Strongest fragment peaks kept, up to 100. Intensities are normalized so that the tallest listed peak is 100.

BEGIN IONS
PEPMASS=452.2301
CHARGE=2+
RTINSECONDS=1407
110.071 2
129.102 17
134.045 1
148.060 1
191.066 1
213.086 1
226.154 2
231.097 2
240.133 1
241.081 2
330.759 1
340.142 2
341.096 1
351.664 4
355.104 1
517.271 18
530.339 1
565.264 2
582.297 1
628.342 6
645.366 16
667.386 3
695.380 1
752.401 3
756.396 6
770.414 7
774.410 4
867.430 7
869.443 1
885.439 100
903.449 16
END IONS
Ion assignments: y1+ (134.045), y2+ (191.066), a2+ (231.097), b2-H2O+ (241.081), y5+ (517.271), b5-H2O+ (582.297), y6-NH3+ (628.342), y6+ (645.366), b6-H2O+ (695.380), b7-H2O+ (752.401), y7-H2O+ (756.396), b7+ (770.414), y7+ (774.410), precursor+ (903.449)
Candidate sequences:
1. EEKGRLGD (99%)
PTMs: none
Molecular formula: C36H62N12O15
Matched intensity: 37%
From protein: Tumor necrosis factor receptor superfamily member 18 (TNFRSF18, Q9Y5U5)
Organism: Homo sapiens
Measured neutral mass: 902.446 Da
Order not fixed by the main ion series: G4-L6

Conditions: Source species: Homo sapiens. Conditions of this sample: strain: C8166; material: T cell line cells; treatment: uninfected; extract: HLA class I-bound peptides (W6/32 immunoprecipitation). No protease was used to prepare these peptides. Measurements were performed with Orbitrap Fusion Lumos as the instrument.